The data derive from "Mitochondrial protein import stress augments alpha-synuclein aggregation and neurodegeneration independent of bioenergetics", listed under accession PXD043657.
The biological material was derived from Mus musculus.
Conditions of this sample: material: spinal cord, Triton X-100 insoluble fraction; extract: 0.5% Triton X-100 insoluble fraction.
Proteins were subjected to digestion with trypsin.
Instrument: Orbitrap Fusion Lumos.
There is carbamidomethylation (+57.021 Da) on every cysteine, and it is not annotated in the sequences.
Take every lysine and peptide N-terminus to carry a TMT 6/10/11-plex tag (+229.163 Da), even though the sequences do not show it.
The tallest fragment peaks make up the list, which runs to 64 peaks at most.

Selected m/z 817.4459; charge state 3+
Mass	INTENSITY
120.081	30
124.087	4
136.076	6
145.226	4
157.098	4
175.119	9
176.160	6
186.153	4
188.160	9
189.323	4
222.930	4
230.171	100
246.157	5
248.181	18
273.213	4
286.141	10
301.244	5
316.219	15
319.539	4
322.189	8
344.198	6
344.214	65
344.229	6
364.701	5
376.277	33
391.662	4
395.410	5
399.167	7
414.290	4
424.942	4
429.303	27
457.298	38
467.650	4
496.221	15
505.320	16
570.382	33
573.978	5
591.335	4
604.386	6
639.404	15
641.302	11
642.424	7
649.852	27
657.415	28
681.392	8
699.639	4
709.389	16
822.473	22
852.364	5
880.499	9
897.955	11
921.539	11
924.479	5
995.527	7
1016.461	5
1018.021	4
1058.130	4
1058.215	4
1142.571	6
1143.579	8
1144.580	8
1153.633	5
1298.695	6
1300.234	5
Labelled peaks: 376.277 = y1 +K, 505.320 = y2 +E, 604.386 = y3 +V, 880.499 = y5 +FE, 995.527 = y6 +D, 1298.695 = y8 +FR, 649.852 = y8^2, 344.214 = b1 +N, 457.298 = b2 +I, 570.382 = b3 +I, 657.415 = b4 +S, 639.404 = b4-18, 316.219 = a1, 429.303 = a2, 399.167 = internal PWD, 496.221 = internal PPWD, 120.081 = imm(F), 230.171 = whole tag
Plausible peptides:
- NIISPPWDFRDFEVEK, probability 99%
Monoisotopic mass: 2449.3047 Da
Mass error: +4.5 ppm
Matched intensity: 61%
Cleavages seen: 10 of 15
Precursor neutral mass: 2449.316 Da
Order not shown by the fragments: P5-D8, F9-R10, F12-E13